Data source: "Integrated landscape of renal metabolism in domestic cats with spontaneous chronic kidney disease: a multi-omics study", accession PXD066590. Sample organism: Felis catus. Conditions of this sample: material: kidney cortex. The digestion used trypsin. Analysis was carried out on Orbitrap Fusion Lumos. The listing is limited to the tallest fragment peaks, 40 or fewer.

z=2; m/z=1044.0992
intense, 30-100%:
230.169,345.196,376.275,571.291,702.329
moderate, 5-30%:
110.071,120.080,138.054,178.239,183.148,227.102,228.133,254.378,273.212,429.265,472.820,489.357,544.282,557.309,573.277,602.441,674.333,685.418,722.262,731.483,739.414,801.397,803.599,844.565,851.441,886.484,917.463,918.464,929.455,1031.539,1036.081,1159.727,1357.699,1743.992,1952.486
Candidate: [TMT6plex]-DPEMVQNTVLELIK[TMT6plex]
Posterior probability: 0.99
Runners-up: none found
Error: +4.2 ppm
Share of listed intensity explained: 58%
Bonds covered: 10 of 13
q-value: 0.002
Protein match: 2,4-dienoyl-CoA reductase 1 (NADK, A0ABI7YMC4)
Protein's organism: Felis catus
Precursor neutral mass: 2086.184 Da
Peak annotations: 227.102 (int PE), 228.133 (int VQ), 230.169 (tag ion), 345.196 (b1), 376.275 (y1), 489.357 (y2), 571.291 (b3), 602.441 (y3), 674.333 (a4), 702.329 (b4), 731.483 (y4), 801.397 (b5), 844.565 (y5), 929.455 (b6)